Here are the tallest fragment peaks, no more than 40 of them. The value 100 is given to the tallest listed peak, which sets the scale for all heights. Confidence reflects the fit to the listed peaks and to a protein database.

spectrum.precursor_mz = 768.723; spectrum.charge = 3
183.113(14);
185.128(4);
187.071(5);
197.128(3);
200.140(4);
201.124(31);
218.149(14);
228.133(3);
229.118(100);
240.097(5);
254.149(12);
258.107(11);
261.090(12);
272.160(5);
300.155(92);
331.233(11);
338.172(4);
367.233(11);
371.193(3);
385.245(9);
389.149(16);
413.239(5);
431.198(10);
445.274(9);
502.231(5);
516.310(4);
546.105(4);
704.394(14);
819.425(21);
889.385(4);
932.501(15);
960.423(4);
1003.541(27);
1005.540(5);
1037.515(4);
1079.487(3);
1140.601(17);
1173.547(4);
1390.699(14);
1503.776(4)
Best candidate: IDALMEQISYHAIDTSANLAK (very high, 99%)
Mods: none; Calculated monoisotopic mass: 2303.1467 Da; Intensity explained: 87%; Backbone bonds with an ion: 14 of 20; Protein match: Ribonucleoside-diphosphate reductase subunit alpha (nrdA, P55982); Residues whose order the peaks leave open: I1-D2, M5-Q7, S9-Y10, T15-S16, A20-K21
Interpreted peaks:
183.113(14) "?";
185.128(4) "int. AL";
187.071(5) "int. DA";
197.128(3) "?";
200.140(4) "y_2-H2O+";
201.124(31) "a_2+";
218.149(14) "y_2+";
228.133(3) "int. NL";
229.118(100) "b_2+";
240.097(5) "int. EQ-H2O";
254.149(12) "?";
258.107(11) "int. EQ";
261.090(12) "int. ME";
272.160(5) "a_3+";
300.155(92) "b_3+";
331.233(11) "y_3+";
338.172(4) "?";
367.233(11) "?";
371.193(3) "int. EQI";
385.245(9) "a_4+";
389.149(16) "int. MEQ";
413.239(5) "b_4+";
431.198(10) "int. DALM";
445.274(9) "y_4+";
502.231(5) "int. LMEQ";
516.310(4) "y_5+";
546.105(4) "?";
704.394(14) "y_7+";
819.425(21) "y_8+";
889.385(4) "?";
932.501(15) "y_9+";
960.423(4) "?";
1003.541(27) "y_10+";
1005.540(5) "?";
1037.515(4) "?";
1079.487(3) "?";
1140.601(17) "y_11+";
1173.547(4) "?";
1390.699(14) "y_13+";
1503.776(4) "y_14+"

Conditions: Recorded for this sample: organism: Helicobacter pylori. The digest was prepared with trypsin.